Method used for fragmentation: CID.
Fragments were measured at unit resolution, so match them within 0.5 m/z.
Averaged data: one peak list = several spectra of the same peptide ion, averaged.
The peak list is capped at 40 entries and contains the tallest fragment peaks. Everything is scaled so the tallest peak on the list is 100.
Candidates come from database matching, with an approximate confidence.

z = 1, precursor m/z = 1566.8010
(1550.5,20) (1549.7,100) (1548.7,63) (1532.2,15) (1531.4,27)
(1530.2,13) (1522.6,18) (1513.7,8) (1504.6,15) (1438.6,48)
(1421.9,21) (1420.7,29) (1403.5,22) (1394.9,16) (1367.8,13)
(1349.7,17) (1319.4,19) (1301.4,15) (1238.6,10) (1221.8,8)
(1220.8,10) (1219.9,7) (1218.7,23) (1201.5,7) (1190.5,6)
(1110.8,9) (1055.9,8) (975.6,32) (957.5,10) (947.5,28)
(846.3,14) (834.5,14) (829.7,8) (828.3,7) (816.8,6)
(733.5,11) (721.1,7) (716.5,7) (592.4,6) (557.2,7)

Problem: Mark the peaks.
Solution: y7 at 834.5, y10 at 1238.6, y11 at 1367.8, y12 at 1438.6, b6 at 733.5, b7 at 846.3, b8 at 975.6, b10 at 1218.7, y11-18 at 1349.7, b8-18 at 957.5, y8 or a8 at 947.5, b12 or y12-18 at 1420.7, parent-18 at 1548.7, parent-17 at 1549.7

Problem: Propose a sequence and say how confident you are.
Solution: {"KAEQYLLENETTK": "99%"}

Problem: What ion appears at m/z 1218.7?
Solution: Peak at m/z 1218.7, assigned b10: the first 10 residues (KAEQYLLENE), charge 1+.